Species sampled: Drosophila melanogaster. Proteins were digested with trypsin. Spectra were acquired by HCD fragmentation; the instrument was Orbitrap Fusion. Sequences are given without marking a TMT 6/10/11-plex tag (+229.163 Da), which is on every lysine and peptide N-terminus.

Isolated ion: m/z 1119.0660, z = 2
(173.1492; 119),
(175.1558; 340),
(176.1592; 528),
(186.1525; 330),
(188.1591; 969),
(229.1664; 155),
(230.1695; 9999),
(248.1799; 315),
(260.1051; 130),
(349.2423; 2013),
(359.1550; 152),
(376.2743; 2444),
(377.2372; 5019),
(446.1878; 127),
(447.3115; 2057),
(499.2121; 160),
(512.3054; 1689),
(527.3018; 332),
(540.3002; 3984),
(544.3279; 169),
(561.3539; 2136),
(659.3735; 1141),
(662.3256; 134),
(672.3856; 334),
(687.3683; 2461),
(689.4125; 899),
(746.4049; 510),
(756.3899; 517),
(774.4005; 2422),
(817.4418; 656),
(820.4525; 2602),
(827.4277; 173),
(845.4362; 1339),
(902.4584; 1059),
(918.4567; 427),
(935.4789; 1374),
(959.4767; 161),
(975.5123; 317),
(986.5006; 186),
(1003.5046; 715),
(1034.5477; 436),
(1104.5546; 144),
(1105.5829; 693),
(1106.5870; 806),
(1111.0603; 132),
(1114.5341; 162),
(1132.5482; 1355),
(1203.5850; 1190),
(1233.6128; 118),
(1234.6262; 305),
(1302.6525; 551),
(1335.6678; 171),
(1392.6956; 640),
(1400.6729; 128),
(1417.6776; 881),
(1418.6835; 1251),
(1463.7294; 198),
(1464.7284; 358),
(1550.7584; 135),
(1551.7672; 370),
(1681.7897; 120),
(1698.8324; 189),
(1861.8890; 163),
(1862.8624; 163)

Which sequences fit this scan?
FYFSAGTEAVDMQNAK
Confidence in the match: confident, 99%

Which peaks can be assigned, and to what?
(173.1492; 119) [unknown],
(175.1558; 340) [unknown],
(176.1592; 528) [unknown],
(186.1525; 330) [unknown],
(188.1591; 969) [unknown],
(229.1664; 155) [unknown],
(230.1695; 9999) [whole tag],
(248.1799; 315) [unknown],
(260.1051; 130) [int MQ],
(349.2423; 2013) [a1],
(359.1550; 152) [int AGTE],
(376.2743; 2444) [y1],
(377.2372; 5019) [b1],
(446.1878; 127) [unknown],
(447.3115; 2057) [y2],
(499.2121; 160) [unknown],
(512.3054; 1689) [a2],
(527.3018; 332) [unknown],
(540.3002; 3984) [b2],
(544.3279; 169) [y3-NH3],
(561.3539; 2136) [y3],
(659.3735; 1141) [a3],
(662.3256; 134) [unknown],
(672.3856; 334) [y4-NH3],
(687.3683; 2461) [b3],
(689.4125; 899) [y4],
(746.4049; 510) [a4],
(756.3899; 517) [b4-H2O],
(774.4005; 2422) [b4],
(817.4418; 656) [a5],
(820.4525; 2602) [y5],
(827.4277; 173) [b5-H2O],
(845.4362; 1339) [b5],
(902.4584; 1059) [b6],
(918.4567; 427) [y6-NH3],
(935.4789; 1374) [y6],
(959.4767; 161) [unknown],
(975.5123; 317) [a7],
(986.5006; 186) [unknown],
(1003.5046; 715) [b7],
(1034.5477; 436) [y7],
(1104.5546; 144) [a8],
(1105.5829; 693) [y8],
(1106.5870; 806) [y8+i],
(1111.0603; 132) [unknown],
(1114.5341; 162) [b8-H2O],
(1132.5482; 1355) [b8],
(1203.5850; 1190) [b9],
(1233.6128; 118) [unknown],
(1234.6262; 305) [y9],
(1302.6525; 551) [b10],
(1335.6678; 171) [y10],
(1392.6956; 640) [y11],
(1400.6729; 128) [unknown],
(1417.6776; 881) [b11],
(1418.6835; 1251) [b11+i],
(1463.7294; 198) [y12],
(1464.7284; 358) [unknown],
(1550.7584; 135) [y13],
(1551.7672; 370) [unknown],
(1681.7897; 120) [unknown],
(1698.8324; 189) [unknown],
(1861.8890; 163) [unknown],
(1862.8624; 163) [unknown]

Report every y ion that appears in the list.
y1, y2, y3, y4, y5, y6, y7, y8, y9, y10, y11, y12 and y13.